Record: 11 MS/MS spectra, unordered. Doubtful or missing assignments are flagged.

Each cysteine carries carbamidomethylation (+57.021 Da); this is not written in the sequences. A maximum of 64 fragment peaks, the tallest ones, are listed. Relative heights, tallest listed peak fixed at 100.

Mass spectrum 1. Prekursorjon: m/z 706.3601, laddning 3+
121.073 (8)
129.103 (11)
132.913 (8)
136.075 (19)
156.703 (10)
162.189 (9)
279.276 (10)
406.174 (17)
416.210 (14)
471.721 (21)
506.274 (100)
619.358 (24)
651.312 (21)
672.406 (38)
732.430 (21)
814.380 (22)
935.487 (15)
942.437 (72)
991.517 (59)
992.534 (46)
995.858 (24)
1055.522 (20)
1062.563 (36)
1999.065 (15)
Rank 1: LN(deam)GHDIYQLAGSDIIPYAR
Conf.: 85%
Next best: other [15%]
Peaks accounted for: 506.274: y4, 942.437: b8, 991.517: y9, 1062.563: y10, 619.358: y5, 814.380: b7, 651.312: b6, 471.721: b8++, 1055.522: b9, 136.075: immonium Y, 406.174: b4-NH3

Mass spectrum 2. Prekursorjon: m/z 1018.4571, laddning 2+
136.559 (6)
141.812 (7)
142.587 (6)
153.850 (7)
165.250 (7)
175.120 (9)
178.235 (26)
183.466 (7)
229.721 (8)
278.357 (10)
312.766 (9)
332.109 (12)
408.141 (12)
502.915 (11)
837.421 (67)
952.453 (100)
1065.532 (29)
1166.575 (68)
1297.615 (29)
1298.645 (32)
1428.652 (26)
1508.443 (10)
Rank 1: LSDEYMMTLN(deam)SFQATQR
Conf.: 90%
Peaks accounted for: 952.453: y8, 1166.575: y10, 837.421: y7, 1297.615: y11, 1065.532: y9, 1428.652: y12, 408.141: internal DEY, 332.109: internal SDE, 175.120: y1

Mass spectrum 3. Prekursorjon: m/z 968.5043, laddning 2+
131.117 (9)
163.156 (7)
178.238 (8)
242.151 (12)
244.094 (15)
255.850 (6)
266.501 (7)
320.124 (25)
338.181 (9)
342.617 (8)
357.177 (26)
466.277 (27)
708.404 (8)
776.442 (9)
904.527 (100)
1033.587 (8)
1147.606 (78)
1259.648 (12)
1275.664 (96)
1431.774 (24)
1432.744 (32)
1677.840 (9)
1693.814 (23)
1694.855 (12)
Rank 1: IQDFGVQNEPVLEYRK via the M+1 peak
Conf.: 99%
Peaks accounted for: 904.527: y7, 1275.664: y10, 1147.606: y9, 466.277: y3, 357.177: b3, 320.124: internal DFG, 1431.774: y12, 244.094: internal QD, 242.151: b2, 708.404: y5

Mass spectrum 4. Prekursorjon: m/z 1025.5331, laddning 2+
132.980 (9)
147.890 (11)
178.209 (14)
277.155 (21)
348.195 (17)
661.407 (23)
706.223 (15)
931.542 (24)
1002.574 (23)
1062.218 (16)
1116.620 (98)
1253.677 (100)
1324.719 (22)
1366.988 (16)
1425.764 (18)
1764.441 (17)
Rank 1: YLAFETAHNAQAAPIIYR via the M+1 peak
Conf.: 99%
Peaks accounted for: 1253.677: y11, 1116.620: y10, 931.542: y8, 661.407: y5, 1002.574: y9, 1324.719: y12, 277.155: b2, 1425.764: y13, 348.195: b3

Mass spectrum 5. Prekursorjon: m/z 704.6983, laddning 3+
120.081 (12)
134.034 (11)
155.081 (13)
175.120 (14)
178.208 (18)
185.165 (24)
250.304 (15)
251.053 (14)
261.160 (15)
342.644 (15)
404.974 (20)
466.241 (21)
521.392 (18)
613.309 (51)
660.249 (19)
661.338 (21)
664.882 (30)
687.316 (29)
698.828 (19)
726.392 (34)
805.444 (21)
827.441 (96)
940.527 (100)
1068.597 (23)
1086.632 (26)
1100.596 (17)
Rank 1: VINEGDTSNLQLTLFQYR via the M+1 peak
Conf.: 90%
Peaks accounted for: 940.527: y7, 827.441: y6, 613.309: y4, 726.392: y5, 185.165: a2, 1068.597: y8, 466.241: y3, 261.160: internal LF, 175.120: y1, 120.081: immonium F

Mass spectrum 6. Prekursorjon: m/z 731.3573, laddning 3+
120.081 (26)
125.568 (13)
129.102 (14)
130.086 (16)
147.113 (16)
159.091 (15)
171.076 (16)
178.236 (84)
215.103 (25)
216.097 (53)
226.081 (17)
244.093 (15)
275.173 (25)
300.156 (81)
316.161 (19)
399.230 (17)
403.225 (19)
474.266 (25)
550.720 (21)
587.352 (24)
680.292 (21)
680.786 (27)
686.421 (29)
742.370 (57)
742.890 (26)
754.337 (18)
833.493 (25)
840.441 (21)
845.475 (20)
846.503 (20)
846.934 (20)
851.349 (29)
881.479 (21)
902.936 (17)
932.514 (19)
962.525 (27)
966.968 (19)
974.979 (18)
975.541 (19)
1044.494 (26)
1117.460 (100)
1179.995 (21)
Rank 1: NEQQSLEHELEFVLAQQK, carrying a sodium ion in place of a proton (+21.982 Da) at an undetermined site
Conf.: 90%
Peaks accounted for: 1117.460: b9, 216.097: a2, 851.349: b7, 686.421: y6, 962.525: y8, 120.081: immonium F, 275.173: y2, 833.493: y7, 474.266: y4, 587.352: y5, 550.720: b9-NH3++, 680.292: b11++, 846.934: y14++, 403.225: y3, 974.979: y16++, 226.081: b2-H2O, 130.086: y1-NH3, 147.113: y1, 244.093: b2, 129.102: y1-H2O

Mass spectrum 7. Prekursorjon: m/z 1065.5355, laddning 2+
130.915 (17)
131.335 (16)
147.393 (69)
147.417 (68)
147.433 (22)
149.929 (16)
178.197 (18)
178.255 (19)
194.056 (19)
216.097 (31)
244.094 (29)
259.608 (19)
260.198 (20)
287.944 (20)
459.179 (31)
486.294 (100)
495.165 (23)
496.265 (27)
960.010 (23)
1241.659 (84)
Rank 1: SQNEVDSKPLSESIEPEIK via the M+1 peak
Conf.: 90%
Peaks accounted for: 486.294: y4, 1241.659: y11, 216.097: b2, 459.179: b4, 260.198: y2

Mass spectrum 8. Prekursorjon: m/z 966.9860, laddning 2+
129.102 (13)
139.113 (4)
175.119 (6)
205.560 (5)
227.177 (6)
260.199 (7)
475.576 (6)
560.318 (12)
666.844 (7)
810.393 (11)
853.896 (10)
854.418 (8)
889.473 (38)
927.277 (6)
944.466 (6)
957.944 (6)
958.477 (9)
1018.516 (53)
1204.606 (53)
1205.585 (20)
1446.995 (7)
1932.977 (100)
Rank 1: LLSN(deam)GDKWESEIASNIR
Conf.: 90%
Peaks accounted for: 1932.977: prec, 1204.606: y10, 1018.516: y9, 889.473: y8, 560.318: y5, 810.393: y14++, 853.896: y15++, 958.477: prec-NH3++, 666.844: y11++, 175.119: y1, 227.177: b2

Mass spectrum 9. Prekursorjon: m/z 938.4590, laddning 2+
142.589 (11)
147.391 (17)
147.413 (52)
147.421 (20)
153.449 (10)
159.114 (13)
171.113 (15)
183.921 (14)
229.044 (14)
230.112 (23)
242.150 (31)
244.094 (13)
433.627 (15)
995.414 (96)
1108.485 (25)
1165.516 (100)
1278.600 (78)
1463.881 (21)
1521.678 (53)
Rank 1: VAALNELGLGEW(diox)SEEAR
Conf.: 35%
Next best: other [65%]
Peaks accounted for: 1165.516: y10, 995.414: y8, 1278.600: y11, 1521.678: y13, 242.150: b3, 1108.485: y9, 171.113: b2, 244.094: internal NE

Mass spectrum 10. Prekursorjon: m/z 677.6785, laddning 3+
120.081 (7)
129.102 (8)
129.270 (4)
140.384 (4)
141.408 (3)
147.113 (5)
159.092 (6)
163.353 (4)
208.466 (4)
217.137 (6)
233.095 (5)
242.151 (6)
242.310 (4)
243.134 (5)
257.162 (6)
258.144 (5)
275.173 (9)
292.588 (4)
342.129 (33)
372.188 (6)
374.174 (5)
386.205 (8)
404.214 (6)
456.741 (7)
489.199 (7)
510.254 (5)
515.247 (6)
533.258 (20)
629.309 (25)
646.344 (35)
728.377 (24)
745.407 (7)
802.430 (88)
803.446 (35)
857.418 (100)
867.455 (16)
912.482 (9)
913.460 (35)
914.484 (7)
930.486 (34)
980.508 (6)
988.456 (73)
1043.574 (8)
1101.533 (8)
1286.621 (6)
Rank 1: KQN(deam)AWVEMLQGVLEEQK
Conf.: 95%
Next best: KQ(deam)NAWVEMLQGVLEEQK [5%]
Peaks accounted for under the best match: 857.418: b7, 802.430: y7, 988.456: b8, 646.344: y5, 913.460: y8-NH3, 930.486: y8, 629.309: b5, 728.377: b6, 533.258: y4, 275.173: y2, 912.482: y8-H2O, 1101.533: b9, 1043.574: y9, 386.205: y3-H2O, 129.102: y1-H2O, 745.407: y6, 456.741: y8-H2O++, 120.081: b2-H2O++, 257.162: b2, 372.188: b3, 242.151: internal LQ, 515.247: y4-H2O, 159.092: immonium W, 404.214: y3, 1286.621: b11, 258.144: y2-NH3, 243.134: internal LE, 374.174: internal EML, 147.113: y1

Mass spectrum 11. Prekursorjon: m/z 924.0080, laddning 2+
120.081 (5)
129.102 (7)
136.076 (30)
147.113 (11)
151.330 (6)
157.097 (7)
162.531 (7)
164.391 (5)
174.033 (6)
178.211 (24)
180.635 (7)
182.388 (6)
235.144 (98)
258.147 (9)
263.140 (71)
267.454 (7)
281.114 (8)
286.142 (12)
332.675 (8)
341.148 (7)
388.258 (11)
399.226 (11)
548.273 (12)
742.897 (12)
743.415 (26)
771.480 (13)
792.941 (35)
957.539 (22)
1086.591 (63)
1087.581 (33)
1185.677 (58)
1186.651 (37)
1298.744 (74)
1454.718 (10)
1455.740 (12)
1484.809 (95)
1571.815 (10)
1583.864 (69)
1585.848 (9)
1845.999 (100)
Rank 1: YVVGELVEADRVQLQK via the M+1 peak
Conf.: 99%
Peaks accounted for: 1845.999: prec, 235.144: a2, 1484.809: y13, 1298.744: y11, 263.140: b2, 1583.864: y14, 1086.591: y9, 1185.677: y10, 136.076: immonium Y, 957.539: y8, 771.480: y6, 742.897: y13++, 548.273: b5, 286.142: internal VGE, 147.113: y1, 399.226: internal VGEL, 388.258: y3, 1571.815: b14, 258.147: y2-NH3, 157.097: internal VG, 129.102: y1-H2O

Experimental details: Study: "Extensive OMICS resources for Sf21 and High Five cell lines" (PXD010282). The study's record names Spodoptera frugiperda and Trichoplusia ni. Proteins were subjected to digestion with trypsin. Multiply charged fragments may be listed at their singly charged m/z, since the data were charge-deconvoluted.